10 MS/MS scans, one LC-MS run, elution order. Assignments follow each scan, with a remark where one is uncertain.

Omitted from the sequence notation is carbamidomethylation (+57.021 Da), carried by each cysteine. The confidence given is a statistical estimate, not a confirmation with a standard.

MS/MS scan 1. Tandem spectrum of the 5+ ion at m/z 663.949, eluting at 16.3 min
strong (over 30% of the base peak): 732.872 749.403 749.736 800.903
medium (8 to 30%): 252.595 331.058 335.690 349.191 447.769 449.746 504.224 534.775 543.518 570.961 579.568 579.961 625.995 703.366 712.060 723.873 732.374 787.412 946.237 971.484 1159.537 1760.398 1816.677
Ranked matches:
  EEQRTRPHGITTGHHLGKPLPPDNQLKAEG as its M+2 isotope (0.60)
Precursor neutral mass: 3314.709 Da (M+2 peak)
Assignments:
534.78: y10++
579.96: b15+++
732.37: b13++
732.87: b13++ isotope
749.40: b20+++
749.74: b20+++ isotope
800.90: b14++
971.48: y9+

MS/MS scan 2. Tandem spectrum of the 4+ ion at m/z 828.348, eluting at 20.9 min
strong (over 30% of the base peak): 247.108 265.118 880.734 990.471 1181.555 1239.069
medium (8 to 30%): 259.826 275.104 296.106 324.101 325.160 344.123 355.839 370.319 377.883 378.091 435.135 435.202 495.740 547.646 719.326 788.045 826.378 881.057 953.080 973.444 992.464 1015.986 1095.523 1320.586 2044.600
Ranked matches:
  EYCGCYDGDGTHYNEREVIPSKENCQK as its M+2 isotope (0.35)
  EYCGCYDGDGTHYN[+0.9840]EREVIPSKENCQK as its M+1 isotope (0.25)
The extra dalton could be deamidation or an isotope peak.
Precursor neutral mass: 3309.363 Da (M+2 peak)
Assignments for the first candidate:
265.12: a2+
275.10: b2-H2O+
378.09: internal CGC
435.14: b3-H2O+
435.20: y3+
495.74: y8++
973.44: y8-NH3+
990.47: y8+
1015.99: y16++

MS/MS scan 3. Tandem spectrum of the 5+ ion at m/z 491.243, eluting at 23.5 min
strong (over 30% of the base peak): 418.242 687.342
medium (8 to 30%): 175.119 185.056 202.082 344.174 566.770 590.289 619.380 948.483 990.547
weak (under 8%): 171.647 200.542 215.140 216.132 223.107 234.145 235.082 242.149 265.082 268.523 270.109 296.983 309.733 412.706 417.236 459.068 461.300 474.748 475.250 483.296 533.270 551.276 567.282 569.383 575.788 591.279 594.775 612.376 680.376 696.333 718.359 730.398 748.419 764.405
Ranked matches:
  SNPSHLRELDLSYNHPGDSGVR as its M+2 isotope (0.90)
Bond coverage: 8 of 21
Precursor neutral mass: 2451.179 Da (M+2 peak)
Residues the ladder does not order: S1-N2, P3-L11, S12-N14, S19-V21
Assignments:
175.12: y1+
185.06: b2-NH3+
202.08: b2+
270.11: internal PGD
344.17: y7++
412.71: y8++
418.24: y4+
533.27: y5+
566.77: b10-NH3++
590.29: y6+
594.78: y11++
687.34: y7+

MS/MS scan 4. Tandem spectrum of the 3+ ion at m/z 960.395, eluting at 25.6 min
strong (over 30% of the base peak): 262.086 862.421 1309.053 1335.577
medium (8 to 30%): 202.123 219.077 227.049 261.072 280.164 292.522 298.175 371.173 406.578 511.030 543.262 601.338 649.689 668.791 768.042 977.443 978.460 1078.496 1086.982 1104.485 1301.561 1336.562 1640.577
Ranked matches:
  TCPLSMQYQECGSPCTDTCSNPKR as its M+2 isotope (0.55)
  TCPLSMQYQ[+0.9840]ECGSPCTDTCSNPKR as its M+1 isotope (0.20)
  TCPLSMQ[+0.9840]YQECGSPCTDTCSNPKR as its M+1 isotope (0.15)
The extra dalton could be deamidation or an isotope peak.
Precursor neutral mass: 2878.163 Da (M+2 peak)
Assignments for the first candidate:
262.09: b2+
280.16: internal PLS-H2O
298.18: internal PLS
371.17: internal CPL
601.34: y5+
862.42: y7+
977.44: y8+
1078.50: y9+
1335.58: y11+

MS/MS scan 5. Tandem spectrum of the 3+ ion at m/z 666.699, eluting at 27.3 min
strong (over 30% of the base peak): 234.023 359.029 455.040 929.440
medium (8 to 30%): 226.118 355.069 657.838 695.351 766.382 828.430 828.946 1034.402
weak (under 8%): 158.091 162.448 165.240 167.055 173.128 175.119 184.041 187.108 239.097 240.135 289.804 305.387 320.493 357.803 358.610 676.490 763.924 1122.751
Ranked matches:
  VNKEIVSGLKYAQQTYR as its M+1 isotope (0.90)
Bond coverage: 7 of 16
Precursor neutral mass: 1997.075 Da (M+1 peak)
Residues the ladder does not order: V1-K3, I5-V6, S7-K10, Q13-Y16
Assignments:
158.09: y1-NH3+
175.12: y1+
657.84: y11++
695.35: y5+
763.92: y13++
766.38: y6+
828.43: y14++
929.44: y7+

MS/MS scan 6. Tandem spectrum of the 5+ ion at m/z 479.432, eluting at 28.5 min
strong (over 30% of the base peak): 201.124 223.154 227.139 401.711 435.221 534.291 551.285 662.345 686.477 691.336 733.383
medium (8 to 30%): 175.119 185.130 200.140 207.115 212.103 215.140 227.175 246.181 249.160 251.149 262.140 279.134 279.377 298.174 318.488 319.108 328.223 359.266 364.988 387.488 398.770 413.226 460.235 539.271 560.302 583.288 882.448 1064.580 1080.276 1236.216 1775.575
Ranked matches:
  HICTRDKEVGNLYDMFHTR as its M+1 isotope (0.75)
Precursor neutral mass: 2392.124 Da (M+1 peak)
Assignments:
175.12: y1+
207.12: y3++
223.15: a2+
251.15: b2+
413.23: y3+
560.30: y4+
691.34: y5+

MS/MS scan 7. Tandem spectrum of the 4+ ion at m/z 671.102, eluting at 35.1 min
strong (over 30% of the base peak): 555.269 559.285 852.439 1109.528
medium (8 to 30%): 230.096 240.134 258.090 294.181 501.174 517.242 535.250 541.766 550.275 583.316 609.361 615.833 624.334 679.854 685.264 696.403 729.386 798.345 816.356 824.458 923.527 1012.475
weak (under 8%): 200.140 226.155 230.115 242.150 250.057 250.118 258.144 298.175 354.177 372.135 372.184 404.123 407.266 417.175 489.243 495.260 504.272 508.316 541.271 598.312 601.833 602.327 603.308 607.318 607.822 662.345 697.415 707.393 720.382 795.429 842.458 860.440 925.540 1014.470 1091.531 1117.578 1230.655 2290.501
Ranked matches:
  EKNYPKQTQIQVLPCGGETTLFK as its M+2 isotope (0.99)
Bond coverage: 16 of 22
Source protein: Gelsolin (LOC106584171, A0A1S3PAL0)
Protein positions: 311-333
Species: Salmo salar
Precursor neutral mass: 2680.379 Da (M+2 peak)
Residues the ladder does not order: E1-K2, P5-T8, G17-E18, F22-K23
Assignments:
226.16: internal PK
230.10: internal PC-CO
230.12: internal QT
240.13: b2-H2O+
242.15: internal QI
258.09: internal PC
258.14: b2+
294.18: y2+
354.18: b3-H2O+
372.14: internal PCGG
372.18: b3+
404.12: internal CGGE
407.27: y3+
495.26: b8++
501.17: internal PCGGE
508.32: y4+
517.24: b4-H2O+
535.25: b4+
550.28: b9-H2O++
555.27: y10++
559.29: b9++
583.32: internal PKQTQ
603.31: y11-NH3++
607.32: b10-NH3++
607.82: b10-NH3++ isotope
609.36: y5+
615.83: b10++
679.85: b11++
696.40: internal PKQTQI
720.38: y6-H2O+
729.39: b12++
795.43: y7+
852.44: y8+
1012.48: y9+
1091.53: y10-H2O+
1109.53: y10+
1117.58: b9+
1230.66: b10+

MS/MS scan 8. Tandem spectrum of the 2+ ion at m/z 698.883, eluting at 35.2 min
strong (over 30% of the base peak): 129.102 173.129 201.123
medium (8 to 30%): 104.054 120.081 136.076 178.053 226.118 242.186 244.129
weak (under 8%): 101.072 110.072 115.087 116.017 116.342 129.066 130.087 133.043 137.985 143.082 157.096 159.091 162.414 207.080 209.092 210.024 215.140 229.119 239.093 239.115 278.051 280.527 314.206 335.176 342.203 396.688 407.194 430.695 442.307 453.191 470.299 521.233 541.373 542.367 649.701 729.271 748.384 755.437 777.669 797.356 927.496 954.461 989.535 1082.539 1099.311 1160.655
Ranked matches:
  SIIKVELYDKMG as its M+1 isotope (0.99)
Bond coverage: 6 of 11
Precursor neutral mass: 1395.751 Da (M+1 peak)
Residues the ladder does not order: S1-I2, E6-D9, M11-G12
Assignments:
104.05: immonium M
136.08: immonium Y
173.13: a2+
201.12: b2+
207.08: y2+
314.21: b3+
335.18: y3+
342.20: internal VEL
407.19: internal YDK
442.31: b4+
470.30: internal IKVE
541.37: b5+
954.46: y8+

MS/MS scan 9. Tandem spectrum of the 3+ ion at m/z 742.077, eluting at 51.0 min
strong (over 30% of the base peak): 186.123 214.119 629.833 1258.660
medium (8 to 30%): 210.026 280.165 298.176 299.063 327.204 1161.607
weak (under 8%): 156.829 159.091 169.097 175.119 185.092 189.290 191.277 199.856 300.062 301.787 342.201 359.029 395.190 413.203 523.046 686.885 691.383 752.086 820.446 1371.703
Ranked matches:
  NVLLDPSLLPGGGAVEMAVSKR as its M+1 isotope (0.90)
Bond coverage: 5 of 21
Precursor neutral mass: 2223.209 Da (M+1 peak)
Residues the ladder does not order: N1-V2, L4-L9, G11-K21
Assignments:
175.12: y1+
185.09: internal PS
186.12: a2+
214.12: b2+
280.17: internal PSL-H2O
298.18: internal PSL
327.20: b3+
342.20: internal LLD
413.20: internal LDPS
629.83: y13++
1161.61: y12+
1258.66: y13+

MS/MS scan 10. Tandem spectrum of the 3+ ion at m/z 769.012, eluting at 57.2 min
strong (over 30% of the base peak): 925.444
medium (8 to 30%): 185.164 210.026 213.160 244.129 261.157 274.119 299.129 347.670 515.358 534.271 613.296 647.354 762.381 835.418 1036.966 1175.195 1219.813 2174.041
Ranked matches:
  VLDPGMFMDNCVYDICINK as its M+1 isotope (0.90)
Bond coverage: 7 of 18
Precursor neutral mass: 2304.014 Da (M+1 peak)
Residues the ladder does not order: V1-L2, D3-M6, F7-V12, C16-I17, N18-K19
Assignments:
185.16: a2+
213.16: b2+
244.13: y2-NH3+
261.16: y2+
274.12: internal IC
534.27: y4+
613.30: b6+
647.35: y5+
762.38: y6+
925.44: y7+

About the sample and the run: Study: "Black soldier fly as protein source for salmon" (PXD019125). Organism(s): Salmo salar. The sample: material: skin mucus; time: 7 weeks of feeding. Proteins were digested with trypsin. Precursors were fragmented using HCD; instrument: Q Exactive.